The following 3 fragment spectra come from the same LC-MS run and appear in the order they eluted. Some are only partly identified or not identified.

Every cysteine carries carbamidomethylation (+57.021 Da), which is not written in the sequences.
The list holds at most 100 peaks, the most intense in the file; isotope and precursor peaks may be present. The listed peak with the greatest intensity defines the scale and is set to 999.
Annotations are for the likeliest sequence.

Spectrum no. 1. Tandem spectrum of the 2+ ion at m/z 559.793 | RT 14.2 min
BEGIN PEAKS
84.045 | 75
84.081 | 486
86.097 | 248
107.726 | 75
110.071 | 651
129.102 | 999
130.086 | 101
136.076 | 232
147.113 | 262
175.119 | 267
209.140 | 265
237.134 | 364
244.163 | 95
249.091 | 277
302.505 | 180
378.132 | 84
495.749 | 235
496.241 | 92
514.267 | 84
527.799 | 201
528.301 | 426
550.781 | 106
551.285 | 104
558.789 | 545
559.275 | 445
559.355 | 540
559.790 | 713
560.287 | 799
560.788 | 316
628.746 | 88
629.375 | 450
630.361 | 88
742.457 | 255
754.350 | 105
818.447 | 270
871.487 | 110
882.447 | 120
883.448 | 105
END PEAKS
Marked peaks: nothing assigned
Hits: none found

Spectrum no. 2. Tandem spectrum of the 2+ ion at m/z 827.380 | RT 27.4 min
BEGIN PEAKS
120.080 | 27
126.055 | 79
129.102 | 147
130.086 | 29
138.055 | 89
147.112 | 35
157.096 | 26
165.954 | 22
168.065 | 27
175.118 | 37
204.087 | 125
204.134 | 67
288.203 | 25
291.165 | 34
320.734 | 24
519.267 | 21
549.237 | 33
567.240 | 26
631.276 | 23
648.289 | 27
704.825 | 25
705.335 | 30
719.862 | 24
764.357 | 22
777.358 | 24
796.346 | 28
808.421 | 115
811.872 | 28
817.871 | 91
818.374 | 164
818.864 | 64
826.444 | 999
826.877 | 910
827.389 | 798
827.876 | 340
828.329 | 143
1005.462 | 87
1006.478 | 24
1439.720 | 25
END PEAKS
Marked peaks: nothing assigned
Hits: no peptide assigned

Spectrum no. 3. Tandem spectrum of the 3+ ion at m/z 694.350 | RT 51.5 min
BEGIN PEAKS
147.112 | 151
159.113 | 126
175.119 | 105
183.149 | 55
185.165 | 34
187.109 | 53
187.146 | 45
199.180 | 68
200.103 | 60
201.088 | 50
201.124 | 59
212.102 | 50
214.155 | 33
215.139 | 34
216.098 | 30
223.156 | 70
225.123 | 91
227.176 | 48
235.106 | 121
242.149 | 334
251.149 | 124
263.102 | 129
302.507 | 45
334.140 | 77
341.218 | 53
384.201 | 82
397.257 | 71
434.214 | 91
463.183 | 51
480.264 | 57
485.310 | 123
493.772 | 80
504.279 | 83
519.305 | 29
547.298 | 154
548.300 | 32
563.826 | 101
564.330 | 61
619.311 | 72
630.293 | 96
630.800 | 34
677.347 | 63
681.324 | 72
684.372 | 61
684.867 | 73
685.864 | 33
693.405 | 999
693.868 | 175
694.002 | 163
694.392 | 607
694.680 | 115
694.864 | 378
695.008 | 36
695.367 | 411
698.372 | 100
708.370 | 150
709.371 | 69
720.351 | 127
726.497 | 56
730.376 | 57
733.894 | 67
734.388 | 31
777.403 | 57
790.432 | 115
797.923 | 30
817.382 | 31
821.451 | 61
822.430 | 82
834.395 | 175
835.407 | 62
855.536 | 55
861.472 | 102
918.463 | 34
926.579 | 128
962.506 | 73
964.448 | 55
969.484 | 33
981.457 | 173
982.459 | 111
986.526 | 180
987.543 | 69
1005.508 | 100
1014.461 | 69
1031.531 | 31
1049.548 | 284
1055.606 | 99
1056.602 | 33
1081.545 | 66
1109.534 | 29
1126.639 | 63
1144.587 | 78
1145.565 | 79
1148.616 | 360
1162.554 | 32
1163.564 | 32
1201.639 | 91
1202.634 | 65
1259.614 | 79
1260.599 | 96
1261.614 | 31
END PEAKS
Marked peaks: nothing assigned
Hits: unknown

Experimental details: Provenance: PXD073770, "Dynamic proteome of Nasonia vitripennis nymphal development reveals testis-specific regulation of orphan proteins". The sample was obtained from Nasonia vitripennis. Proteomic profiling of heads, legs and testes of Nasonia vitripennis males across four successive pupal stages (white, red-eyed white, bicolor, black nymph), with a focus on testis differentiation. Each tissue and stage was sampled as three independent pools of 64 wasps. Peptides were produced with trypsin as the protease. Instrument = Q Exactive HF.